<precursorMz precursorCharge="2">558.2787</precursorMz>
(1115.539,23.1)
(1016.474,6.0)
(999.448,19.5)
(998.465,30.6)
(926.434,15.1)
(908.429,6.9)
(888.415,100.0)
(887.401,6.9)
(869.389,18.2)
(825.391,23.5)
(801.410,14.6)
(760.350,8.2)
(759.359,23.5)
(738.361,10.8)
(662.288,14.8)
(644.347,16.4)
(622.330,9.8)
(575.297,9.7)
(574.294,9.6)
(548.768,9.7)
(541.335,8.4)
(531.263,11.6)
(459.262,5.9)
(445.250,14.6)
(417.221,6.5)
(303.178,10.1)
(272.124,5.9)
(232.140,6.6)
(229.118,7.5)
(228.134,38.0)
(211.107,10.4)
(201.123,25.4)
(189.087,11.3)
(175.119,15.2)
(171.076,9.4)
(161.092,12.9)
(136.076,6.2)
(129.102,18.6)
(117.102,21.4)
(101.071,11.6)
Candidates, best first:
1) VQEDLNNAGR (90%)
Molecular formula: C44H74N16O18; Monoisotopic mass: 1114.5367 Da; Mass error: +5.5 ppm; Explained intensity: 53%; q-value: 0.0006; Protein: Zinc finger CCCH domain-containing protein 17 (LOC107821289, A0A1S4CQ78); Residues: 493-502; Neutral mass: 1114.543 Da
Assignments:
m/z 101.071: imm Q
m/z 175.119: y1
m/z 201.123: DL-CO internal
m/z 211.107: b2-NH3
m/z 228.134: b2
m/z 229.118: DL internal
m/z 232.140: y2
m/z 303.178: y3
m/z 417.221: y4
m/z 531.263: y5
m/z 644.347: y6
m/z 888.415: y8
m/z 998.465: y9-H2O
m/z 999.448: y9-NH3
m/z 1016.474: y9
m/z 1115.539: parent

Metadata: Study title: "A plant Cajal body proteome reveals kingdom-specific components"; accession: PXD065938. This one is from Nicotiana benthamiana. Sample conditions: material: leaf nuclear fractions and isolated Cajal bodies; extract: fluorescence-activated sorted nuclei and particles, crosslink reversed; method: label-free, Orbitrap Exploris 480, top20 HCD; pooled peak list. The proteins underwent trypsin digestion. Fragment peaks have been charge-reduced to 1+ wherever their charge could be determined.